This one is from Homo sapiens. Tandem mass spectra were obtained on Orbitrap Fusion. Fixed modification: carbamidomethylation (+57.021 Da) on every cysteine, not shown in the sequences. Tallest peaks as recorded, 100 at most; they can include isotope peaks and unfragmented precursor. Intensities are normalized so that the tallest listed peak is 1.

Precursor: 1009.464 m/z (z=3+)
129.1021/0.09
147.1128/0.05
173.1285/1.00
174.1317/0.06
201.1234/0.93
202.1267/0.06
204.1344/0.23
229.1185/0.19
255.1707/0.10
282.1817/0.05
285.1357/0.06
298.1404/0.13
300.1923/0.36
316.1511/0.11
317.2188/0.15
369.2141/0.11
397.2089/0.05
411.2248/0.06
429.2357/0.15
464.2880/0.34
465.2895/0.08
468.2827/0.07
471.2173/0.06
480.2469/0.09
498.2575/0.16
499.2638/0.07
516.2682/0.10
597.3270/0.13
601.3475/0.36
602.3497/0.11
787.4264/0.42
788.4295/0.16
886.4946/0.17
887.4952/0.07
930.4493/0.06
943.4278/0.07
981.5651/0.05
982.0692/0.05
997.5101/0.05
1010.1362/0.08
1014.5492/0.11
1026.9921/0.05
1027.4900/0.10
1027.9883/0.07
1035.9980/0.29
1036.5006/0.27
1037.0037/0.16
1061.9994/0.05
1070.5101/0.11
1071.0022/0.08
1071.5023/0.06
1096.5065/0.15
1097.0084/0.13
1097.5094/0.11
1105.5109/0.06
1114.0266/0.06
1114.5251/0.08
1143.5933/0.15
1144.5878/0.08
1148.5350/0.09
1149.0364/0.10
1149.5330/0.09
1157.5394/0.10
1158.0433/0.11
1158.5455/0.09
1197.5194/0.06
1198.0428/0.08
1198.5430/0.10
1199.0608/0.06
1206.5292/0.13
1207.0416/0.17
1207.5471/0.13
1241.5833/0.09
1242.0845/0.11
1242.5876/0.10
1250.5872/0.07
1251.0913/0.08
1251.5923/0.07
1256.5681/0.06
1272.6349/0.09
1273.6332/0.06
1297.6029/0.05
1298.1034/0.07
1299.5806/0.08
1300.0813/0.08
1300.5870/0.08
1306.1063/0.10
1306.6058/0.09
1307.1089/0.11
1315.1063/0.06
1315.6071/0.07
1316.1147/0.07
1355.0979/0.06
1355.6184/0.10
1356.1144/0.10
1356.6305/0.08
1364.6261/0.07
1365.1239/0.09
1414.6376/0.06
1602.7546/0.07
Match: SLVESVSSS(+79.97)PNKESNEEEQVWHFLGK
Match probability: 0.95
Modified residues: phosphorylation on S9
Chemical formula: C128H197N34O49P
Monoisotopic mass: 3025.3706 Da
Share of listed intensity explained: 78%
Protein: Inorganic pyrophosphatase 2, mitochondrial (PPA2, Q9H2U2)
Organism: Homo sapiens
Measured neutral mass: 3025.370 Da
Order not shown by the fragments: S1-L2, S7-S9, P10-N11, K12-E13, S14-E16
Peak labels: a2 (173.1285), b2 (201.1234), y6 (787.4264), y5 (601.3475), b3 (300.1923), y4 (464.2880), y17++ (1035.9980), y17++ isotope (1036.5006), y2 (204.1344), internal VE (229.1185), y20++ isotope (1207.0416), y7 (886.4946), y17++ 2nd isotope (1037.0037), b5-H2O (498.2575), y6 isotope (788.4295), y3 (317.2188), y9 (1143.5933), b4 (429.2357), internal VES-H2O (298.1404), y20++ (1206.5292), y20++ 2nd isotope (1207.5471), b6-H2O (597.3270), internal VES (316.1511), y18-H3PO4++ (1070.5101), y5 isotope (602.3497), y8 (1014.5492), y20-H3PO4++ isotope (1158.0433), y20-H3PO4++ (1157.5394), y23-H2O++ isotope (1355.6184), y23-H2O++ 2nd isotope (1356.1144), y17-NH3++ (1027.4900), b5 (516.2682), y1-H2O (129.1021), y20-H3PO4++ 2nd isotope (1158.5455), y10 (1272.6349), y22-H3PO4++ isotope (1251.0913), y22++ (1299.5806), y22++ 2nd isotope (1300.5870), y22++ isotope (1300.0813), y4 isotope (465.2895), y18-H3PO4++ isotope (1071.0022), y19-H3PO4++ isotope (1114.5251), y9 isotope (1144.5878), y23-H2O++ 3rd isotope (1356.6305), y13 (1602.7546), y23-H3PO4++ isotope (1315.6071), y23-H3PO4++ 2nd isotope (1316.1147), y7 isotope (887.4952), y22-H3PO4++ (1250.5872), y17-NH3++ isotope (1027.9883), y22-H3PO4++ 2nd isotope (1251.5923), b5-H2O isotope (499.2638), y23-H2O++ (1355.0979), y23-H3PO4++ (1315.1063), b2 isotope (202.1267), y10 isotope (1273.6332), y18-H3PO4++ 2nd isotope (1071.5023), internal WHF (471.2173), a2 isotope (174.1317), internal HF (285.1357), y19-H3PO4++ (1114.0266), y20-H2O++ (1197.5194), b4-H2O (411.2248), y15++ (930.4493), b3-H2O (282.1817), y17-H2O++ (1026.9921), y1 (147.1128)